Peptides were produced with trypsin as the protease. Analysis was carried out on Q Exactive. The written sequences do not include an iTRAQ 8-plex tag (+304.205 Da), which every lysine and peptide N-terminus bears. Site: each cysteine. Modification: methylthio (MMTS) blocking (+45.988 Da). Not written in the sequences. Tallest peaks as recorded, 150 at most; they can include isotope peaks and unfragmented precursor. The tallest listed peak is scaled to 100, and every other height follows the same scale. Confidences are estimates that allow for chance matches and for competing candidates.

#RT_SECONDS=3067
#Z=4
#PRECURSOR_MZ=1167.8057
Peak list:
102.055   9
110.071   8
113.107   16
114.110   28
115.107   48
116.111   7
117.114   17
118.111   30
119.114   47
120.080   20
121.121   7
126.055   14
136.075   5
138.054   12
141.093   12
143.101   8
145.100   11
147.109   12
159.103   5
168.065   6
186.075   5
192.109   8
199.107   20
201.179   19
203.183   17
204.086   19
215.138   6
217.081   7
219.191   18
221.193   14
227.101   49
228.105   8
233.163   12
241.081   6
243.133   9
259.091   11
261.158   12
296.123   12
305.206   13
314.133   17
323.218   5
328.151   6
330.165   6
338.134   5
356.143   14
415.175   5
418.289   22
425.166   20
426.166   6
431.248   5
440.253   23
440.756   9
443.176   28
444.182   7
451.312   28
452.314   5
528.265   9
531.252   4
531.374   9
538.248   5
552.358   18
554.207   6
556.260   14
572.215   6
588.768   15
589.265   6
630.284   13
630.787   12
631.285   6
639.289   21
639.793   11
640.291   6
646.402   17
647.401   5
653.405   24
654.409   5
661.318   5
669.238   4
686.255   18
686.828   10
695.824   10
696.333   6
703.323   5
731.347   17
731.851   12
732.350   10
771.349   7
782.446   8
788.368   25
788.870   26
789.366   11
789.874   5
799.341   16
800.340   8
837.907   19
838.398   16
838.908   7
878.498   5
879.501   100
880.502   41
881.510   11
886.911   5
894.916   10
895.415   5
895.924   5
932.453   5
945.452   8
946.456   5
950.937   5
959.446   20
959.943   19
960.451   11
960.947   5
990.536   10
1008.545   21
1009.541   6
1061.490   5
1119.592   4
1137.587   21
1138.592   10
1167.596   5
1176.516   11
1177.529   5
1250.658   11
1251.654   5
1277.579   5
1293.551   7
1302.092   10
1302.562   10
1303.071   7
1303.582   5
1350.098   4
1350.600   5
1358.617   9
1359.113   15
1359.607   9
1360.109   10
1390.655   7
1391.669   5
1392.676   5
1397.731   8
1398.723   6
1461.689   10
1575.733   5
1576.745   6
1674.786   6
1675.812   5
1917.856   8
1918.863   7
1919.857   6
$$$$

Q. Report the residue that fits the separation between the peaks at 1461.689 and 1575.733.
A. Subtraction gives 114.044, which matches the residue mass of asparagine (N) (114.043).

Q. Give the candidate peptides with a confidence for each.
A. IIDCHEDTLANVNEPEESENLPESEIFLEEPETTK
Confidence: 99%

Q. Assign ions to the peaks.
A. 102.06 (imm(E)) | 110.07 (imm(H)) | 113.11 (tag reporter) | 114.11 (tag reporter) | 115.11 (tag reporter) | 116.11 (tag reporter) | 117.11 (tag reporter) | 118.11 (tag reporter) | 119.11 (tag reporter) | 121.12 (tag reporter) | 199.11 (int EP-CO) | 215.14 (int TL) | 217.08 (int DT) | 227.10 (int EP) | 228.11 (int EP 13C) | 233.16 (int IF-CO) | 241.08 (int EE-H2O) | 243.13 (int EI) | 259.09 (int EE) | 261.16 (int IF) | 296.12 (int PES-H2O) | 314.13 (int PES) | 330.17 (int DTL) | 338.13 (int EPE-H2O) | 356.14 (int EPE) | 418.29 (b1) | 431.25 (y5-H2O^2) | 440.25 (y5^2) | 440.76 (y5^2 13C) | 443.18 (int PEES) | 444.18 (int PEES 13C) | 451.31 (y1) | 452.31 (y1 13C) | 531.25 (b6^2) | 531.37 (b2) | 552.36 (y2) | 556.26 (int PESEI) | 572.22 (int PEESE) | 588.77 (b7^2) | 589.27 (b7^2 13C) | 630.28 (b8-H2O^2) | 630.79 (b8-H2O^2 13C) | 631.29 (b8-H2O^2 13C2) | 639.29 (b8^2) | 639.79 (b8^2 13C) | 640.29 (b8^2 13C2) | 646.40 (b3) | 647.40 (b3 13C) | 653.41 (y3) | 654.41 (y3 13C) | 686.26 (int PEESEN) | 686.83 (b9-H2O^2) | 695.82 (b9^2) | 703.32 (int PESEIF) | 731.35 (b10^2) | 731.85 (b10^2 13C) | 732.35 (b10^2 13C2) | 782.45 (y4) | 788.37 (b11^2) | 788.87 (b11^2 13C) | 789.37 (b11^2 13C2) | 789.87 (b11^2 13C3) | 837.91 (b12^2) | 879.50 (y5) | 880.50 (y5 13C) | 881.51 (y5 13C2) | 894.92 (b13^2) | 895.42 (b13^2 13C) | 895.92 (b13^2 13C2) | 932.45 (b5) | 950.94 (b14-NH3^2) | 959.45 (b14^2) | 959.94 (b14^2 13C) | 960.45 (b14^2 13C2) | 960.95 (b14^2 13C3) | 990.54 (y6-H2O) | 1008.55 (y6) | 1009.54 (y6 13C) | 1061.49 (b6) | 1119.59 (y7-H2O) | 1137.59 (y7) | 1138.59 (y7 13C) | 1176.52 (b7) | 1177.53 (b7 13C) | 1250.66 (y8) | 1251.65 (y8 13C) | 1277.58 (b8) | 1293.55 (b20-NH3^2) | 1302.09 (b20^2) | 1350.10 (b21-NH3^2) | 1350.60 (b21-NH3^2 13C) | 1358.62 (b21^2) | 1359.11 (b21^2 13C) | 1359.61 (b21^2 13C2) | 1360.11 (b21^2 13C3) | 1390.66 (b9) | 1391.67 (b9 13C) | 1392.68 (b9 13C2) | 1397.73 (y9) | 1398.72 (y9 13C) | 1461.69 (b10) | 1575.73 (b11) | 1576.75 (b11 13C) | 1674.79 (b12) | 1917.86 (b14) | 1918.86 (b14 13C) | 1919.86 (b14 13C2)

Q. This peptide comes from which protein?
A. Apple domain-containing protein (T4A_3566, A0A0V1EVU6), residues 245 to 279; number of other genes with the same peptide: 4.

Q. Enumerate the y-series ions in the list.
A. y1, y2, y3, y4, y5, y6, y7, y8 and y9.

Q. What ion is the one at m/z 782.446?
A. Ion: y4. m/z: 782.446. Corresponds to the last 4 residues (ETTK), charge 1+.